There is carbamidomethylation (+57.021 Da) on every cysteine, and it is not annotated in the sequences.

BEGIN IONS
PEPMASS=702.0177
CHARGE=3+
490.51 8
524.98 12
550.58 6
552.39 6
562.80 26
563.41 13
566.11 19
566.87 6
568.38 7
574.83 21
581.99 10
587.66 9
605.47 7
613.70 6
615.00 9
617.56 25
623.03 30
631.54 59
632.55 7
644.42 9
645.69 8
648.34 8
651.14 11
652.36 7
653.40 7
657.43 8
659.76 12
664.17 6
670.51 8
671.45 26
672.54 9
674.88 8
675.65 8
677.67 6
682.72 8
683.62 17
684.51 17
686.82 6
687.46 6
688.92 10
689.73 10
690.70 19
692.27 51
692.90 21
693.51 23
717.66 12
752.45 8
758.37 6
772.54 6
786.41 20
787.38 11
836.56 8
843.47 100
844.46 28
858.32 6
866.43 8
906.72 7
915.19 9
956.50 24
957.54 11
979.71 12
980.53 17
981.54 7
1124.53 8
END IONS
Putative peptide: M[Oxidation]KDVYVNNPALGDPNALEK
Estimated probability: 0.99
Modifications: oxidation on M1
Chemical formula: C91H146N24O31S
Precursor mass error: +0.3 ppm
Share of listed intensity explained: 44%
Bonds covered: 8 of 18
Residues the ladder does not order: M1-V6, P9-A10, P14-E18
Ions assigned: 843.47 -> y8 | 631.54 -> b11²⁺ | 844.46 -> y8 M+1 | 671.45 -> y6 | 562.80 -> y11²⁺ | 956.50 -> y9 | 574.83 -> b10²⁺ | 786.41 -> y7 | 980.53 -> b8 | 979.71 -> b18²⁺ | 717.66 -> b13²⁺ or y14-H2O²⁺ | 957.54 -> y9 M+1 | 787.38 -> y7 M+1 | 672.54 -> y6 M+1 | 915.19 -> y17²⁺ or b17²⁺ | 866.43 -> b7 | 752.45 -> b6 | 981.54 -> b8 M+1

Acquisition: Taxonomy: Magallana gigas. Conditions of this sample: material: gill mitochondria; extract: phosphoprotein-enriched mitochondrial proteins. Digested with trypsin. The fragment scans are low resolution (about ±0.5 m/z).